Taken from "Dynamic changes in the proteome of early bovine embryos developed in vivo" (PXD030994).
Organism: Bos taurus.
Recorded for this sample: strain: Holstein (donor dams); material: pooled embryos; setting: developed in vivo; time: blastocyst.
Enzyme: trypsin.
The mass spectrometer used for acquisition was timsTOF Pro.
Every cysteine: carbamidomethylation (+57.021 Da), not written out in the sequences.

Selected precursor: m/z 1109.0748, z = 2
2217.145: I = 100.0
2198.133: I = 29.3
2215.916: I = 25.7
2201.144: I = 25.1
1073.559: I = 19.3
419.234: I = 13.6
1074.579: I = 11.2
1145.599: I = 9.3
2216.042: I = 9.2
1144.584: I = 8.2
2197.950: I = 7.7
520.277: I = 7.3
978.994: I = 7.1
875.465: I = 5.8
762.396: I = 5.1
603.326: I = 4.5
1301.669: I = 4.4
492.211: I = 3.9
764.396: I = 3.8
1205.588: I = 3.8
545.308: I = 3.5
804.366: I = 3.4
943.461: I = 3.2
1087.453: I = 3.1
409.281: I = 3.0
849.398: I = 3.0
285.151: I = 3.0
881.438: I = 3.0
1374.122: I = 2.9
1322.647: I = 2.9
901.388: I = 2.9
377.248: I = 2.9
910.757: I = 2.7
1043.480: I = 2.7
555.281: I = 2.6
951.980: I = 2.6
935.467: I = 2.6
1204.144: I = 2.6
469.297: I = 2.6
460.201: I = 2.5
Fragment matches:
ion	m/z
y3	419.234
y4	520.277
b5	545.308
b8	804.366
y7	875.465
y18++	978.994
y9	1073.559
b11	1144.584
p	2217.145
Candidates:
1) LFNVAGDSLNLPTLNQTPFR - 90%
Mods: none
Backbone bonds with an ion: 7 of 19
Protein match: BPI fold-containing family B member 1 (BPIFB1, Q8SPF8)
Organism: Bos taurus
Measured neutral mass: 2216.135 Da
Stretches of unproven order: L1-F2, N3-A5, G6-S8, L9-L11, P12-T13, L14-Q16, P18-R20